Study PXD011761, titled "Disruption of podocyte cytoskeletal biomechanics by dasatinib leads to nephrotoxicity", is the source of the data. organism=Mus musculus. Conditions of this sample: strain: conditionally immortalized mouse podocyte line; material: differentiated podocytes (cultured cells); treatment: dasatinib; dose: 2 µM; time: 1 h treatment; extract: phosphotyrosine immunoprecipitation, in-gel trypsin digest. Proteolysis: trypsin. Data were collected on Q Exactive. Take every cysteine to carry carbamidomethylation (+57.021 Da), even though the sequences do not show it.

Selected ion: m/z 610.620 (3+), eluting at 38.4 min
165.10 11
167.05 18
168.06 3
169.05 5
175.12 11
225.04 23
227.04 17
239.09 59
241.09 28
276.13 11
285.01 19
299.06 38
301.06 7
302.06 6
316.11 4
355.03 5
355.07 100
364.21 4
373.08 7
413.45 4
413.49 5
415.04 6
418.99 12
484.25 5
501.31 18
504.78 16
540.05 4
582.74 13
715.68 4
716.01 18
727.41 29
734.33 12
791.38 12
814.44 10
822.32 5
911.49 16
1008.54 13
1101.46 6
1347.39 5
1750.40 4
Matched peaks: y6 727.41, y4 501.31, y8 911.49, y9++ 504.78, y9 1008.54, b2 276.13, y7 814.44, internal EPTR 484.25, y6++ 364.21
Potential peptides:
1. FQEQECPPSPEPTRK, probability 90%
Mods: only the fixed ones | Elemental formula: C78H120N22O27S | Theoretical neutral mass: 1828.8414 Da | Intensity explained: 21% | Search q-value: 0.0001 | Species: Mus musculus | Order not shown by the fragments: F1-Q2, E3-C6, P10-E11, P12-K15